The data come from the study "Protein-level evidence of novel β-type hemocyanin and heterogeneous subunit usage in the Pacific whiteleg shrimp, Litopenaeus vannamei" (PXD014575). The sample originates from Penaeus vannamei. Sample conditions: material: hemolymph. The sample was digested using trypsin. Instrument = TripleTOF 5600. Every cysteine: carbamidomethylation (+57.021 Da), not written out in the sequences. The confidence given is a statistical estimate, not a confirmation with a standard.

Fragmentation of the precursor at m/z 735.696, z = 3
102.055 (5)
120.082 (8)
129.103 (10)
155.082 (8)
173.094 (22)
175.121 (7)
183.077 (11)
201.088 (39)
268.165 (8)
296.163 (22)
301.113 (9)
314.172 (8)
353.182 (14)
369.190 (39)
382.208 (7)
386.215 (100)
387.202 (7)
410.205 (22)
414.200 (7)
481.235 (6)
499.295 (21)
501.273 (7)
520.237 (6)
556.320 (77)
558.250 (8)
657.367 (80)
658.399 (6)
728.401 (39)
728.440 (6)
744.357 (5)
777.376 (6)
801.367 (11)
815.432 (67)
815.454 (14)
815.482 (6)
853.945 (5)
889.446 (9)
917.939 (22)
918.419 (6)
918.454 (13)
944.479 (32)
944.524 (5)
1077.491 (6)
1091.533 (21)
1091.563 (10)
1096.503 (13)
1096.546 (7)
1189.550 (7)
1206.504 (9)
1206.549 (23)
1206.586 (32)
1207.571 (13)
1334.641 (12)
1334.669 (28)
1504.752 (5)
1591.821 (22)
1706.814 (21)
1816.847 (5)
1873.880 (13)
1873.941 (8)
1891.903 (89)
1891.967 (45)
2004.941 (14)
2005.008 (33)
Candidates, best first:
1. EALGGADSGLKDFESATGIPNR, 0.99
Elemental formula: C93H149N27O35 | Matched intensity: 77% | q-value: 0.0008
Ions assigned: 175.121 = y1, 386.215 = y3, 499.295 = y4, 556.320 = y5, 657.367 = y6, 728.401 = y7, 815.432 = y8, 944.479 = y9, 1091.533 = y10, 1206.586 = y11, 1334.669 = y12, 1504.752 = y14, 1591.821 = y15, 889.446 = y17(2+), 917.939 = y18(2+), 1891.903 = y19, 2005.008 = y20, 201.088 = b2, 314.172 = b3, 1706.814 = b18, 369.190 = y3-NH3, 1189.550 = y11-NH3, 1816.847 = y18-H2O, 1873.880 = y19-H2O, 183.077 = b2-H2O, 296.163 = b3-H2O, 353.182 = b4-H2O, 410.205 = b5-H2O, 481.235 = b6-H2O, 1096.546 = b12-H2O, 102.055 = a1, 173.094 = a2, 268.165 = internal-GIP, 301.113 = internal-GGAD, 382.208 = internal-GIPN, 520.237 = internal-KDFE, 120.082 = Imm-F